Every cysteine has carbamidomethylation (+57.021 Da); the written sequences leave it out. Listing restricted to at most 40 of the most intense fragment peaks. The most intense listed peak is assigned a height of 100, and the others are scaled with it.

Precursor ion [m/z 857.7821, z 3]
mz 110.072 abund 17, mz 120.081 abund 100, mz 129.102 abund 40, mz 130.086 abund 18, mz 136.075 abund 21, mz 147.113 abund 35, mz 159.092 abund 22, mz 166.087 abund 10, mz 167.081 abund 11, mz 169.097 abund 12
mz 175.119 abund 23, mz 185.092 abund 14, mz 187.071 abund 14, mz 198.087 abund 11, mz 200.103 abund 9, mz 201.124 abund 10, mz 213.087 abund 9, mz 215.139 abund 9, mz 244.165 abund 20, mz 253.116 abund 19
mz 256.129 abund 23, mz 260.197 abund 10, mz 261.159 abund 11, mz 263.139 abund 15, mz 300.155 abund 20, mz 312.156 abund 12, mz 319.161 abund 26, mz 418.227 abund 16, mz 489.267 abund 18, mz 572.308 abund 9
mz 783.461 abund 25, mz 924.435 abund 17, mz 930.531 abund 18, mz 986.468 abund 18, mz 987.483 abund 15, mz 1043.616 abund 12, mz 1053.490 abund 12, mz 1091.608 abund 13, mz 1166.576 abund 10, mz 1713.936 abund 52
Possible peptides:
* KLEEALVFLNTFLEGNTYAVGDK [fairly high, 90%]
PTMs: none
Mass error: -0.9 ppm
Matched intensity: 53%
Bond coverage: 10 of 22
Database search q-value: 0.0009
Source protein: Glutathione S-transferase GST delta1 (A0A5Q0TYW3)
Protein positions: 132-154
Species: Spodoptera frugiperda
Observed mass: 2570.324 Da
Assignments: 120.081 is imm. F | 129.102 is y1-H2O | 130.086 is y1-NH3 | 136.075 is imm. Y | 147.113 is y1 | 187.071 is int EG | 261.159 is int FL | 300.155 is int LEG | 319.161 is y3 | 418.227 is y4 | 489.267 is y5 | 783.461 is b7 | 924.435 is y9 | 930.531 is b8 | 1043.616 is b9 | 1053.490 is y10 | 1166.576 is y11

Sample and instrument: Species listed for the study: Spodoptera frugiperda and Trichoplusia ni. enzyme=trypsin. Peaks come from MaxQuant's processed lists, in which most multiply charged fragments are given as 1+.